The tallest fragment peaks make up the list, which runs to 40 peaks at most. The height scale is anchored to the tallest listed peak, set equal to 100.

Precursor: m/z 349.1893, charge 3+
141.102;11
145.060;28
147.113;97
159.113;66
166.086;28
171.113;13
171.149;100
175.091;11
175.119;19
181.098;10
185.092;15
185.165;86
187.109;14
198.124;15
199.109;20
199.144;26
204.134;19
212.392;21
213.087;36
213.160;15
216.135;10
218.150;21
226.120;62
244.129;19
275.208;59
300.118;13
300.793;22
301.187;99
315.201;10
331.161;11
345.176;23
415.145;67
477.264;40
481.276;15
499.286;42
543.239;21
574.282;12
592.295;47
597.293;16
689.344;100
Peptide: GSVLPDSDKK [0.99]
Chemical formula: C44H76N12O17 | Calculated mass: 1044.5451 Da | Cleavages seen: 7 of 9 | Precursor neutral mass: 1044.546 Da
Labelled peaks:
m/z 147.113: y1
m/z 275.208: y2
m/z 477.264: y4
m/z 592.295: y5
m/z 689.344: y6
m/z 345.176: y6++
m/z 145.060: b2
m/z 244.129: b3
m/z 187.109: y3-NH3++
m/z 574.282: y5-H2O
m/z 226.120: b3-H2O
m/z 216.135: a3
m/z 300.118: int. PDS
m/z 331.161: int. SDK
m/z 415.145: int. PDSD
m/z 543.239: int. PDSDK

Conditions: The sample was prepared from Rattus norvegicus. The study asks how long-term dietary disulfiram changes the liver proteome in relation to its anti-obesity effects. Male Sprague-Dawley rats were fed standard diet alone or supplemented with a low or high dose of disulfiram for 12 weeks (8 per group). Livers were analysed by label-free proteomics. Sample details: strain: Sprague-Dawley; material: liver; treatment: none (standard diet alone); dose: 0 mg/kg body weight; medium: standard diet; time: 12 weeks. Digestion enzyme: trypsin. Instrument and fragmentation method: Q Exactive, HCD.